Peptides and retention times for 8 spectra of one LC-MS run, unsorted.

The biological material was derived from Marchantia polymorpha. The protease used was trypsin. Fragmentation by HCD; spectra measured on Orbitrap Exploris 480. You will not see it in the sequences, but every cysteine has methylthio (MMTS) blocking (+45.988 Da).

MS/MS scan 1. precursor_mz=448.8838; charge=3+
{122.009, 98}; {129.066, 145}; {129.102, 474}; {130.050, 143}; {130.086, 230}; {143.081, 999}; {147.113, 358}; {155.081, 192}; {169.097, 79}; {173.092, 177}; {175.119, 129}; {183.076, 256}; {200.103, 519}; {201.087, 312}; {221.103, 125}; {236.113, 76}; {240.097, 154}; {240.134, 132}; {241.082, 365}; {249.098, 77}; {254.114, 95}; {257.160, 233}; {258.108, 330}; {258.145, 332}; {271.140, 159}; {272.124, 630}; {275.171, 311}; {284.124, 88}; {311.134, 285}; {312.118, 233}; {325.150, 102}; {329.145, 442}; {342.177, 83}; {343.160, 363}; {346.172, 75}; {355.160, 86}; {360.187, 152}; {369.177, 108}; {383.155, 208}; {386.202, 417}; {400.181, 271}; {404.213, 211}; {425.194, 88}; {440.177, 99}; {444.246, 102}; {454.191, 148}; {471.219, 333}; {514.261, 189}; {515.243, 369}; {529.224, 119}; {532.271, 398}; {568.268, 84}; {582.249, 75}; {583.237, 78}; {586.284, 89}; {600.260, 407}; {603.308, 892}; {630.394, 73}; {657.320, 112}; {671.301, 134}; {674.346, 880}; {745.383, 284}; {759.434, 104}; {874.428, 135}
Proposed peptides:
1) AAEAQEAAAQEQK [99%]
Peak assignments: 129.102 -> y1-H2O; 130.086 -> y1-NH3; 143.081 -> b2; 147.113 -> y1; 173.092 -> AE-CO internal; 183.076 -> AE-H2O internal; 200.103 -> AQ internal; 201.087 -> AE internal; 240.097 -> QE-H2O internal; 254.114 -> b3-H2O; 257.160 -> y2-H2O; 258.108 -> QE internal; 258.145 -> y2-NH3; 271.140 -> AAQ internal; 272.124 -> b3; 275.171 -> y2; 311.134 -> EAQ-H2O internal; 325.150 -> b4-H2O; 329.145 -> EAQ internal; 342.177 -> AAAQ internal; 343.160 -> b4; 386.202 -> y3-H2O; 400.181 -> AEAQ internal; 404.213 -> y3; 454.191 -> b5-NH3; 471.219 -> b5; 514.261 -> y4-H2O; 515.243 -> y4-NH3; 532.271 -> y4; 582.249 -> b6-H2O; 583.237 -> b6-NH3; 586.284 -> y5-NH3; 600.260 -> b6; 603.308 -> y5; 657.320 -> y6-NH3; 671.301 -> b7; 674.346 -> y6; 745.383 -> y7; 874.428 -> y8
Eluted at 22.2 min

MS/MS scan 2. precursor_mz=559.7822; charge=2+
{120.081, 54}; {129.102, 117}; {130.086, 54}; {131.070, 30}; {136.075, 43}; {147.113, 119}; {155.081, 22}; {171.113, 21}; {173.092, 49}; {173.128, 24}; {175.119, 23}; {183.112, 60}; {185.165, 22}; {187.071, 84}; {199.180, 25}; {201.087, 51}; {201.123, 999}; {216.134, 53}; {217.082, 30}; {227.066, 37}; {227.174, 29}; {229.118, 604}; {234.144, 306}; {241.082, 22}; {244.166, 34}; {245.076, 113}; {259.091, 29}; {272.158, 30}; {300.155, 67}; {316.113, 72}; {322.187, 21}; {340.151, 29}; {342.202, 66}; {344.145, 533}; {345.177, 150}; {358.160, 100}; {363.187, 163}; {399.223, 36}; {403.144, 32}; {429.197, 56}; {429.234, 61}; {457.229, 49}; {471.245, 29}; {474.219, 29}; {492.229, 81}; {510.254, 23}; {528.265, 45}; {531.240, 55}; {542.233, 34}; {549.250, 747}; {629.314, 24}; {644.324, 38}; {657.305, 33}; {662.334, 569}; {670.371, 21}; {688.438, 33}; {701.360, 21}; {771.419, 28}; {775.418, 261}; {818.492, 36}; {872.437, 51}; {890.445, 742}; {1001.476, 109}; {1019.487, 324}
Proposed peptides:
1) VEDLLGEESK [99%]
Peak assignments: 129.102 -> y1-H2O; 130.086 -> y1-NH3; 147.113 -> y1; 171.113 -> LG internal; 187.071 -> GE internal; 199.180 -> LL-CO internal; 201.123 -> a2; 216.134 -> y2-H2O; 217.082 -> ES internal; 227.066 -> ED-H2O internal; 227.174 -> LL internal; 229.118 -> b2; 234.144 -> y2; 241.082 -> EE-H2O internal; 245.076 -> ED internal; 259.091 -> EE internal; 300.155 -> LGE internal; 316.113 -> GEE internal; 340.151 -> EDL-H2O internal; 342.202 -> DLL internal; 344.145 -> b3; 345.177 -> y3-H2O; 358.160 -> EDL internal; 363.187 -> y3; 399.223 -> DLLG internal; 403.144 -> GEES internal; 429.197 -> LGEE internal; 429.234 -> a4; 457.229 -> b4; 471.245 -> EDLL internal; 474.219 -> y4-H2O; 492.229 -> y4; 531.240 -> y5-H2O; 549.250 -> y5; 644.324 -> y6-H2O; 662.334 -> y6; 775.418 -> y7; 872.437 -> y8-H2O; 890.445 -> y8; 1001.476 -> y9-H2O; 1019.487 -> y9
Eluted at 56.6 min

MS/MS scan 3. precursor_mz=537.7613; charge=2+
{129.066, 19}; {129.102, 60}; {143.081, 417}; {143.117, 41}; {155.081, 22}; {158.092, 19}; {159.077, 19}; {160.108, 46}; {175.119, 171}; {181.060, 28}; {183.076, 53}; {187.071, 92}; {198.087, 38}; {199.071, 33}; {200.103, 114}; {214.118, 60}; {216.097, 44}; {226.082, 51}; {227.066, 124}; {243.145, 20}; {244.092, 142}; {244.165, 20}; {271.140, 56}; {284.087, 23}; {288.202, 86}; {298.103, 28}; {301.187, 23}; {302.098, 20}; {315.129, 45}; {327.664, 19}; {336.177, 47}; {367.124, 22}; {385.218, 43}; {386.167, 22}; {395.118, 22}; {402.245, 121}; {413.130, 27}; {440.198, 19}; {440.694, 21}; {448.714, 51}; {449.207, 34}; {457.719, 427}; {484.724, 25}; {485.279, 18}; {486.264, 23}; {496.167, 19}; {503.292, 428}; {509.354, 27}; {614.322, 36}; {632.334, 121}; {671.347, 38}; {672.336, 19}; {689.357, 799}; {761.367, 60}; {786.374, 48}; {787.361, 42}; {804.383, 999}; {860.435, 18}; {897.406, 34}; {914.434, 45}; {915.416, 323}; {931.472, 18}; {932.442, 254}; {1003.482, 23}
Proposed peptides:
1) AAQDGETNLR [99%]
Peak assignments: 143.081 -> b2; 158.092 -> y1-NH3; 159.077 -> GE-CO internal; 175.119 -> y1; 187.071 -> GE internal; 198.087 -> TN-H2O internal; 200.103 -> AQ internal; 216.097 -> TN internal; 243.145 -> a3; 244.092 -> QD internal; 271.140 -> b3; 284.087 -> DGE-H2O internal; 288.202 -> y2; 302.098 -> DGE internal; 315.129 -> AQD internal; 336.177 -> y6-H2O^2; 385.218 -> y3-NH3; 386.167 -> b4; 402.245 -> y3; 457.719 -> y8-H2O^2; 485.279 -> y4-H2O; 486.264 -> y4-NH3; 503.292 -> y4; 614.322 -> y5-H2O; 632.334 -> y5; 671.347 -> y6-H2O; 672.336 -> y6-NH3; 689.357 -> y6; 786.374 -> y7-H2O; 787.361 -> y7-NH3; 804.383 -> y7; 914.434 -> y8-H2O; 915.416 -> y8-NH3; 932.442 -> y8; 1003.482 -> y9
Eluted at 24.4 min

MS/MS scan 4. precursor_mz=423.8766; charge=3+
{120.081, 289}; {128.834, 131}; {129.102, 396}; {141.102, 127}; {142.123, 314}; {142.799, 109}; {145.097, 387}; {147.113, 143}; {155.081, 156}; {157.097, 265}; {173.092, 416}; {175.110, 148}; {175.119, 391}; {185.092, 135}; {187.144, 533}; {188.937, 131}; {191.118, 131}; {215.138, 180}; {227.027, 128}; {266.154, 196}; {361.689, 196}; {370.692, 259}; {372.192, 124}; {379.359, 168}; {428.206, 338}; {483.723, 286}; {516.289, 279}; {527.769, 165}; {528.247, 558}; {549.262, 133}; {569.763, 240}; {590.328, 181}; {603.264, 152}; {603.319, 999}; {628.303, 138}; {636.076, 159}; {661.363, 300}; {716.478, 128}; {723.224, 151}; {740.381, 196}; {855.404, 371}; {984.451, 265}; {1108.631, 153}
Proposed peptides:
1) LTAEDHSQNVR [99%]
Peak assignments: 145.097 -> TA-CO internal; 155.081 -> TA-H2O internal; 173.092 -> TA internal; 175.119 -> y1; 187.144 -> a2; 215.138 -> b2; 361.689 -> y6-H2O^2; 370.692 -> y6^2; 428.206 -> y7^2; 483.723 -> y8-H2O^2; 516.289 -> y4; 528.247 -> y9^2; 569.763 -> y10-H2O^2; 603.319 -> y5; 740.381 -> y6; 855.404 -> y7; 984.451 -> y8
Eluted at 20.0 min

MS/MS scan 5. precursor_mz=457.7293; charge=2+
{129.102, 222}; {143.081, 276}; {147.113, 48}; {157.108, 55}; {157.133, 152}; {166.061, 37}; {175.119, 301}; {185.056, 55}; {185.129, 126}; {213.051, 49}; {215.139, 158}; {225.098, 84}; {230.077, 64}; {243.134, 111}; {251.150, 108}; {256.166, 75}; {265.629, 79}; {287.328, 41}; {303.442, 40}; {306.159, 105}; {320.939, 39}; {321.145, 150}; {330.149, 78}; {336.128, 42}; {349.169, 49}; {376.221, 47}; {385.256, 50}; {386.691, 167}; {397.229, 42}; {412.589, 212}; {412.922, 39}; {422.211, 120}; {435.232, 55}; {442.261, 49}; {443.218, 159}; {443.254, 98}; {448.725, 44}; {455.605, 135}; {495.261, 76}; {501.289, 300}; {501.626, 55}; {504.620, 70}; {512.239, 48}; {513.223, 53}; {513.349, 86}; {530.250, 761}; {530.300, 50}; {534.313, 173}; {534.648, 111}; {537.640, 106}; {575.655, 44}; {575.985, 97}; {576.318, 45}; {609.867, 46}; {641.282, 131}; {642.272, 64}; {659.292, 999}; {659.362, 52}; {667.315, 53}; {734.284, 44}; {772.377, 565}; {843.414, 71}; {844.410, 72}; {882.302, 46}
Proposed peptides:
1) AALESHMR [99%]
Peak assignments: 143.081 -> b2; 157.108 -> y1-H2O; 157.133 -> AL-CO internal; 175.119 -> y1; 185.129 -> AL internal; 215.139 -> LE-CO internal; 225.098 -> SH internal; 243.134 -> LE internal; 256.166 -> b3; 265.629 -> y4^2; 306.159 -> y2; 321.145 -> y5-H2O^2; 330.149 -> y5^2; 386.691 -> y6^2; 422.211 -> y7^2; 443.218 -> y3; 448.725 -> prec-H2O^2; 512.239 -> y4-H2O; 513.223 -> y4-NH3; 530.250 -> y4; 641.282 -> y5-H2O; 642.272 -> y5-NH3; 659.292 -> y5; 772.377 -> y6; 843.414 -> y7; 844.410 -> y7 M+1
Eluted at 21.7 min

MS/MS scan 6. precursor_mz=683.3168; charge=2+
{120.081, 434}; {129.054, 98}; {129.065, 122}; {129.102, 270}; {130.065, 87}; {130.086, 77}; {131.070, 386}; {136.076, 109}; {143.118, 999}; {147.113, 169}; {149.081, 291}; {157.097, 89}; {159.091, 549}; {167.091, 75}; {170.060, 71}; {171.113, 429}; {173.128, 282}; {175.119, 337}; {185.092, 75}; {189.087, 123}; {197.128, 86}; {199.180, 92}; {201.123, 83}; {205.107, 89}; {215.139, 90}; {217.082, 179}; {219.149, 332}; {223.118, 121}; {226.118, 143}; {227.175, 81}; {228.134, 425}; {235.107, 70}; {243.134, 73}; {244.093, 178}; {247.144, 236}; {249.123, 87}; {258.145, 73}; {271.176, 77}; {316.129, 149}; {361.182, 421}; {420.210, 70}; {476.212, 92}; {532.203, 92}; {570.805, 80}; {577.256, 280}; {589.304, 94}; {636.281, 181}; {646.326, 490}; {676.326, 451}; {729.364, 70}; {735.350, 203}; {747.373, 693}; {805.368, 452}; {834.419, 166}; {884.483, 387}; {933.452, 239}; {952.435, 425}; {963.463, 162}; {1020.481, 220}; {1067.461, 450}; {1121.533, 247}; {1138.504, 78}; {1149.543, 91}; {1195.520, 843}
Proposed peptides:
1) AVGADFEVTDGER [99%]
Peak assignments: 120.081 -> imm(F); 129.065 -> GA internal; 129.102 -> VG-CO internal; 143.118 -> a2; 157.097 -> VG internal; 171.113 -> b2; 173.128 -> VT-CO internal; 175.119 -> y1; 189.087 -> TD-CO internal; 201.123 -> VT internal; 217.082 -> TD internal; 228.134 -> b3; 244.093 -> GAD internal; 361.182 -> y3; 476.212 -> y4; 577.256 -> y5; 676.326 -> y6; 805.368 -> y7; 952.435 -> y8; 1067.461 -> y9; 1138.504 -> y10; 1195.520 -> y11
Eluted at 62.4 min

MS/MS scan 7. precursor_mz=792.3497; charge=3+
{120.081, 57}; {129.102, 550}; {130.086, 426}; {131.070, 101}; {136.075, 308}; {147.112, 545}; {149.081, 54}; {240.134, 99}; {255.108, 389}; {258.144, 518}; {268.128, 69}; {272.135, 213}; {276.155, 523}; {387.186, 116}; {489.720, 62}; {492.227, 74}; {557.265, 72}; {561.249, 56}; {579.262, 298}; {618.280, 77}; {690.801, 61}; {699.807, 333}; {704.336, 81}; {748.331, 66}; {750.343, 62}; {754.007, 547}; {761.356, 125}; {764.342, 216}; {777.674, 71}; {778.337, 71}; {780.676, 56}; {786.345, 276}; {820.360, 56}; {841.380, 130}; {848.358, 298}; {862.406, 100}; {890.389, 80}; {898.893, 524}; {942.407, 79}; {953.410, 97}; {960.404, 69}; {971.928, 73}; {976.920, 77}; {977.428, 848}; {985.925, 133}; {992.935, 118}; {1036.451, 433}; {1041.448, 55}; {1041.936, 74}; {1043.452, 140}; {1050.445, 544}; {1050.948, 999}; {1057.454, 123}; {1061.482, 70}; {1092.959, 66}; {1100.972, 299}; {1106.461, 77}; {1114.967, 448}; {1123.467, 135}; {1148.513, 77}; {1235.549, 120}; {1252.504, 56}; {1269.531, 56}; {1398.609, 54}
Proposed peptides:
1) DRPTSFGTDYSSGRPGDSSEEK [99%]
Peak assignments: 120.081 -> imm(F); 129.102 -> y1-H2O; 130.086 -> y1-NH3; 136.075 -> imm(Y); 147.112 -> y1; 255.108 -> b2-NH3; 258.144 -> y2-H2O; 272.135 -> b2; 276.155 -> y2; 387.186 -> y3-H2O; 492.227 -> y4; 557.265 -> b5; 561.249 -> y5-H2O; 579.262 -> y5; 618.280 -> y12^2; 690.801 -> y13-H2O^2; 699.807 -> y13^2; 704.336 -> b6; 754.007 -> y21^3; 761.356 -> b7; 764.342 -> b14^2; 786.345 -> prec-H2O^3; 841.380 -> b16^2; 848.358 -> y8; 862.406 -> b8; 890.389 -> b17-NH3^2; 898.893 -> b17^2; 942.407 -> b18^2; 953.410 -> y18^2; 960.404 -> b9-NH3; 976.920 -> b19-H2O^2; 977.428 -> b9; 985.925 -> b19^2; 1041.448 -> b20-H2O^2; 1041.936 -> b20-NH3^2; 1043.452 -> y20-H2O^2; 1050.445 -> b20^2; 1050.948 -> b20^2 M+1; 1061.482 -> y10; 1106.461 -> b21-NH3^2; 1114.967 -> b21^2; 1123.467 -> b10-NH3; 1148.513 -> y11; 1235.549 -> y12; 1398.609 -> y13
Eluted at 43.2 min

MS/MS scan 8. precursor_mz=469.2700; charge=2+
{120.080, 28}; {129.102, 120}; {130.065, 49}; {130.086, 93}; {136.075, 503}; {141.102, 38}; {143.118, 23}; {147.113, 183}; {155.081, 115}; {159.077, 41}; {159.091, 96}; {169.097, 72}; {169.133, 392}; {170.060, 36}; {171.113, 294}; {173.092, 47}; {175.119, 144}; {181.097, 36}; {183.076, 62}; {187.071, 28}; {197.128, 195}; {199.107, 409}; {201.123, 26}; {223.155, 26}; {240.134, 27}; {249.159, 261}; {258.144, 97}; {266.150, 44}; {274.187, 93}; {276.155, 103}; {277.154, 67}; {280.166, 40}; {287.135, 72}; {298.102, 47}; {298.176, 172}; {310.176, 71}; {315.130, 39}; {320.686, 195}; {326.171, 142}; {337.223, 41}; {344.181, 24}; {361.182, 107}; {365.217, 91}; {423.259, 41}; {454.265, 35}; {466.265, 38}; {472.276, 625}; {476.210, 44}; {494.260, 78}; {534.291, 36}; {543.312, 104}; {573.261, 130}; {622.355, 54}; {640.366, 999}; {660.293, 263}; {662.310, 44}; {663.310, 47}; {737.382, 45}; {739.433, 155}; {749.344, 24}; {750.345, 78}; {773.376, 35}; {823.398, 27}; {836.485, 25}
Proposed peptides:
1) TPVPAPVEK [99%]
Peak assignments: 129.102 -> y1-H2O; 130.086 -> y1-NH3; 141.102 -> PA-CO internal; 147.113 -> y1; 169.097 -> PA internal; 169.133 -> PV-CO internal; 171.113 -> a2; 181.097 -> b2-H2O; 197.128 -> PV internal; 199.107 -> b2; 258.144 -> y2-H2O; 266.150 -> PAP internal; 276.155 -> y2; 280.166 -> b3-H2O; 298.176 -> b3; 320.686 -> y6^2; 326.171 -> PVE internal; 365.217 -> PVPA internal; 454.265 -> y4-H2O; 466.265 -> b5; 472.276 -> y4; 494.260 -> PAPVE internal; 543.312 -> y5; 622.355 -> y6-H2O; 640.366 -> y6; 739.433 -> y7; 836.485 -> y8
Eluted at 34.8 min